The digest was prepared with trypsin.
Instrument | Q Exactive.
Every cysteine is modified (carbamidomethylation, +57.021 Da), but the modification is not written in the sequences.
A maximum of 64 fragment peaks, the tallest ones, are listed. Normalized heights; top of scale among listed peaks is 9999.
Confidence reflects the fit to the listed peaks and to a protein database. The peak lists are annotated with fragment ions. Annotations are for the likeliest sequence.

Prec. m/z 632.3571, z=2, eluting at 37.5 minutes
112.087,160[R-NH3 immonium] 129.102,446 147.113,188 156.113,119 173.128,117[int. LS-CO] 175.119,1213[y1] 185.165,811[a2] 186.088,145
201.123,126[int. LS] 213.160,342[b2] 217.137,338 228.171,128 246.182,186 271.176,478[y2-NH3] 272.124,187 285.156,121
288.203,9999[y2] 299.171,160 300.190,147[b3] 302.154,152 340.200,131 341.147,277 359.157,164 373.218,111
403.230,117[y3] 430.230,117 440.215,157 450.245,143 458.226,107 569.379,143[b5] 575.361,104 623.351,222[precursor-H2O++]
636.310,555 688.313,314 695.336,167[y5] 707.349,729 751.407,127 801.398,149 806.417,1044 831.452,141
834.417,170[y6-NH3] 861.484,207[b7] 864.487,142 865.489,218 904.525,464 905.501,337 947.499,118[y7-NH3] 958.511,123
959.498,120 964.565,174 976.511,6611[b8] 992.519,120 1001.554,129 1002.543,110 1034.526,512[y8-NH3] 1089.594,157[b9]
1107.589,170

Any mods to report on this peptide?
Negative.

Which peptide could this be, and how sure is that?
VLSIRYEDLR
Estimated probability: 99%
Likely interfering peptide: VGDSVVAGEAFGR (2+, m/z 632.32): b3 272.124, b4 359.157, y4 450.245, b5 458.226, y6 636.310, y7 707.349, y8 806.417, y10 992.519